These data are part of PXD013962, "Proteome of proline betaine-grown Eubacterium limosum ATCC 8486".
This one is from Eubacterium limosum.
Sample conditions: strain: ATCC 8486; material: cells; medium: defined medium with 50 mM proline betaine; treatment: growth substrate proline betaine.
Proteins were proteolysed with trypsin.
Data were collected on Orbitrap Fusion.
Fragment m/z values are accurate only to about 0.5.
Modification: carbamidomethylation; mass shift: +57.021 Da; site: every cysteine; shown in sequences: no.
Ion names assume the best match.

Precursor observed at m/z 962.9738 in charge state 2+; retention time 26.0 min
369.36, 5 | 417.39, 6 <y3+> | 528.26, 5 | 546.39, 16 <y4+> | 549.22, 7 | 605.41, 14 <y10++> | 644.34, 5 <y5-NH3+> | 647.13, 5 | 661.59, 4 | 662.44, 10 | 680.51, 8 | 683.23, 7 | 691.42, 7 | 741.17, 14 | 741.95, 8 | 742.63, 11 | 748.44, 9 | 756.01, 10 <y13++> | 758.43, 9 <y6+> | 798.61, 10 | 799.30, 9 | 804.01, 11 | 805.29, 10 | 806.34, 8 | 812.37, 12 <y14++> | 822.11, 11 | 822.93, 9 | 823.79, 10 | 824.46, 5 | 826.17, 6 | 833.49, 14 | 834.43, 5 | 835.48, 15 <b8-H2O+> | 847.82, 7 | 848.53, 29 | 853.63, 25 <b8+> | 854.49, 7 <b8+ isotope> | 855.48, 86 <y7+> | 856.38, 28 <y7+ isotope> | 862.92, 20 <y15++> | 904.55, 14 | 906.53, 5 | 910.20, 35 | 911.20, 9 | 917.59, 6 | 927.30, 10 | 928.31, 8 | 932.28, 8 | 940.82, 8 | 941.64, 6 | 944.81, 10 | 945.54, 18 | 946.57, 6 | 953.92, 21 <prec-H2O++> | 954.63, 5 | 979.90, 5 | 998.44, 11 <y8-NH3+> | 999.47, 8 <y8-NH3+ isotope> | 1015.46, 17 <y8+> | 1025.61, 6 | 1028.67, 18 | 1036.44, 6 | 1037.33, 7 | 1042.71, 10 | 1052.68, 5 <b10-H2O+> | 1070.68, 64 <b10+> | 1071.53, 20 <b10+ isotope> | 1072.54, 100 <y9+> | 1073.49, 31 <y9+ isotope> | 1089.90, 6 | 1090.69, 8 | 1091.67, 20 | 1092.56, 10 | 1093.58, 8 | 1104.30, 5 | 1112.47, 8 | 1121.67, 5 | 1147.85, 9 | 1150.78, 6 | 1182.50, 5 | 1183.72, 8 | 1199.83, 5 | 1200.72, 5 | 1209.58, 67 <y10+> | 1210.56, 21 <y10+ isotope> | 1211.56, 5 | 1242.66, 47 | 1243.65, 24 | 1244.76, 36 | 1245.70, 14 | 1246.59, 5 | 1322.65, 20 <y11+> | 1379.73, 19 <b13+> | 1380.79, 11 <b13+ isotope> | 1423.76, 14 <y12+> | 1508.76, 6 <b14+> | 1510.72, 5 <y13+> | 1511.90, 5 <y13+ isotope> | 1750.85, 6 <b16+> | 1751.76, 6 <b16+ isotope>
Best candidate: SITLSTLHGCPPDEIER (very strong, 99%)
Modified residues: only the fixed ones | Chemical formula: C81H133N23O29S | Backbone bonds with an ion: 13 of 16 | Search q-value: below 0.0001 | Neutral mass: 1923.933 Da